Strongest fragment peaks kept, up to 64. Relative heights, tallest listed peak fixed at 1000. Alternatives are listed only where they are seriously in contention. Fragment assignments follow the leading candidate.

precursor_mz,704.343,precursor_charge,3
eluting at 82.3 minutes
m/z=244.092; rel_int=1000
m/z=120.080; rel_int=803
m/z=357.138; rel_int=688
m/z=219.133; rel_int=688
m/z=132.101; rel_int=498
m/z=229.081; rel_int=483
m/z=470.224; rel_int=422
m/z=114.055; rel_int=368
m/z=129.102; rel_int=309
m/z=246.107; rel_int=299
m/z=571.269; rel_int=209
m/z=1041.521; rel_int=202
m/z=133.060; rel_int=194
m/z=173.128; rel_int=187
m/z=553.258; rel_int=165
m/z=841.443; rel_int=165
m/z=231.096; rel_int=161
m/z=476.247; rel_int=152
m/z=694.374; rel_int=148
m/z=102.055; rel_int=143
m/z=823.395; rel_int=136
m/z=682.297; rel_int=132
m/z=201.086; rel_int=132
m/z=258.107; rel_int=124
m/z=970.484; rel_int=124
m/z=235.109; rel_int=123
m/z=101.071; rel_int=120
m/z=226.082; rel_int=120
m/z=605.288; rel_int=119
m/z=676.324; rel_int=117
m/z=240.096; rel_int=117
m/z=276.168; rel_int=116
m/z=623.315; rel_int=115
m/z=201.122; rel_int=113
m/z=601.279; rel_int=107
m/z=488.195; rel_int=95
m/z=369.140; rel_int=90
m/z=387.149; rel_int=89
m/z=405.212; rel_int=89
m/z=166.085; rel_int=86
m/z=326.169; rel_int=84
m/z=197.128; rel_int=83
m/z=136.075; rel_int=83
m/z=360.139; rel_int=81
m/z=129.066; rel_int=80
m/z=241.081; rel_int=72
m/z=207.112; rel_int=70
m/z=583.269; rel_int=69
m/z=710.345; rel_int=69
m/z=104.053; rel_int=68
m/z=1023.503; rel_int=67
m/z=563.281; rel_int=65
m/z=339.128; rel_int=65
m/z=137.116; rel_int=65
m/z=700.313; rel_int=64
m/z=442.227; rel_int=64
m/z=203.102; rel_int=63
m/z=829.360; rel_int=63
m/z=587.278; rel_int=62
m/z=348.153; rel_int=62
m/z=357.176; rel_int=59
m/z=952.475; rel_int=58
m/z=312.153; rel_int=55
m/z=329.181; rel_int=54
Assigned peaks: 132.10 is y1+, 219.13 is y2+, 694.37 is y6+, 841.44 is y7+, 970.48 is y8+, 1041.52 is y9+, 114.06 is b1+, 229.08 is b2+, 357.14 is b3+, 470.22 is b4+, 571.27 is b5+, 700.31 is b6+, 829.36 is b7+, 201.12 is y2-H2O+, 952.48 is y8-H2O+, 1023.50 is y9-H2O+, 339.13 is b3-H2O+, 553.26 is b5-H2O+, 682.30 is b6-H2O+, 201.09 is a2+, 442.23 is a4+, 203.10 is internal TE-CO, 207.11 is internal FS-CO, 231.10 is internal TE, 235.11 is internal FS, 240.10 is internal EQ-H2O, 244.09 is internal DQ, 258.11 is internal EQ, 276.17 is internal FK, 329.18 is internal KEA, 348.15 is internal AEF, 357.18 is internal DQL, 360.14 is internal TEE, 369.14 is internal EEQ-H2O, 387.15 is internal EEQ, 405.21 is internal EFK, 476.25 is internal AEFK, 488.20 is internal TEEQ, 101.07 is Q immonium, 102.06 is E immonium, 120.08 is F immonium
Proposed peptide: [Acetyl]-ADQLTEEQIAEFKEAFSL [firm, 99%]
Measured neutral mass: 2110.007 Da
Order not shown by the fragments: Q8-I9, K13-F16

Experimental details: Organism(s): Homo sapiens. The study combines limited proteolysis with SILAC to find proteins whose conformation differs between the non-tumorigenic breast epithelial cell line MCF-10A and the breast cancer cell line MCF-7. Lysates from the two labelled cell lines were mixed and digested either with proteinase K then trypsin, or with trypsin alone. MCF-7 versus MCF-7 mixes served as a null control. Sample details: material: cell lysate; method: SILAC, Q Exactive; silac pair: MCF-10A vs MCF-7. The fragments were produced by HCD.